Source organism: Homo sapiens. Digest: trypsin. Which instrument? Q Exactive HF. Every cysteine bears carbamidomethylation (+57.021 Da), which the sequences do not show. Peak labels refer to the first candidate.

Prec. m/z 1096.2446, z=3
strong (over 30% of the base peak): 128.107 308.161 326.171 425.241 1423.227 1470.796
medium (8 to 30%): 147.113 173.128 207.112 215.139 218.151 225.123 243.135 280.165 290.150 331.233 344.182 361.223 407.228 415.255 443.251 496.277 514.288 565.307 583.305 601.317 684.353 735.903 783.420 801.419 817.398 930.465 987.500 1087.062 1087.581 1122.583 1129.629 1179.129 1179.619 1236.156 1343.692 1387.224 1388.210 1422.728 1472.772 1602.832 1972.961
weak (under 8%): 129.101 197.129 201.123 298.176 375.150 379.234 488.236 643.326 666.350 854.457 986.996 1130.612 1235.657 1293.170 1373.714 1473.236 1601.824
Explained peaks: y1 +K (147.113), y2 +A (218.151), y3 +L (331.233), y10 (1129.629), y10++ (565.307), y13 +PPF (1470.796), y13++ (735.903), y14 +M (1601.824), y14++ (801.419), y17++ +LEE (986.996), y19++ +TV (1087.062), y20++ +A (1122.583), y21++ +L (1179.129), y22++ +I (1235.657), y23++ +D (1293.170), y24++ +T (1343.692), y25++ +S (1387.224), y26++ +A (1422.728), b2 +[+42.0106]-LS (243.135), b3 +T (344.182), b4 +V (443.251), b5 +A (514.288), b6 +S (601.317), b8 +TD (817.398), b9 +I (930.465), y1-H2O (129.101), y2-NH3 (201.123), b2-H2O (225.123), b3-H2O (326.171), b4-H2O (425.241), b5-H2O (496.277), b6-H2O (583.305), b7-H2O (684.353), a1 (128.107), a2 (215.139), a4 (415.255), int ASTD (375.150), y17++ isotope (987.500), y22++ isotope (1236.156), y26++ isotope (1423.227), y14 isotope (1602.832)
Match: [+42.0106]-LSTVASTDILATVLEEMPPFPERESSILAK
Match confidence: 90%
Could also be: none in contention
Theoretical neutral mass: 3285.7054 Da
Matched intensity: 74%
Source protein: AP-2 complex subunit alpha-2 (AP2A2, O94973)
Protein positions: 585-614
Protein's organism: Homo sapiens